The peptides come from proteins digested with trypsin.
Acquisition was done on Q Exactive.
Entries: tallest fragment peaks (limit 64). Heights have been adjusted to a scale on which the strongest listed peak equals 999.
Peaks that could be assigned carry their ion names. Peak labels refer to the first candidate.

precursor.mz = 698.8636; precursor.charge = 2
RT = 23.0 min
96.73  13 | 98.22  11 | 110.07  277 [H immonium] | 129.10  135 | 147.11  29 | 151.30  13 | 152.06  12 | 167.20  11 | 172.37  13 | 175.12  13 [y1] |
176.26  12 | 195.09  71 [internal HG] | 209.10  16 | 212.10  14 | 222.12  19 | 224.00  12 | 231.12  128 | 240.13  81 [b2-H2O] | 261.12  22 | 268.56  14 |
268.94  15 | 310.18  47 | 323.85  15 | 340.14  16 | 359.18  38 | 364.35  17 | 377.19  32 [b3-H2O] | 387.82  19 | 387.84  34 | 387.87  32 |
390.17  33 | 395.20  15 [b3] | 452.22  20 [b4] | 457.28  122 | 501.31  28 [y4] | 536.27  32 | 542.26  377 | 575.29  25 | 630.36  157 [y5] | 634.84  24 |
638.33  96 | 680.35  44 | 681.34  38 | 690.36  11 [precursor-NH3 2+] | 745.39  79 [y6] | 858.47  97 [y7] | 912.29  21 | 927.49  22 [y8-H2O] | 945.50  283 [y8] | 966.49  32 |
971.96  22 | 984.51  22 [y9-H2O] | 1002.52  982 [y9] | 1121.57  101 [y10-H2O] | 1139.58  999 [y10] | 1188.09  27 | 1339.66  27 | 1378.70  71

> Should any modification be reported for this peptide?
No modifications to list.

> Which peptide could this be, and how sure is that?
EKHGSLDEVQVR
Estimated confidence: very strong

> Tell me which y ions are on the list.
y1, y4, y5, y6, y7, y8, y9 and y10.

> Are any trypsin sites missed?
The sequence shows 1: after K2.

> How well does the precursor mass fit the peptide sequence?
The deviation from the calculated m/z of 698.8626 is +1.4 ppm.

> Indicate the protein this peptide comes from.
RNA-binding transcriptional accessory protein (FUT82_00330, A0A0B7GXM5, Treponema phagedenis), residues 55 to 66.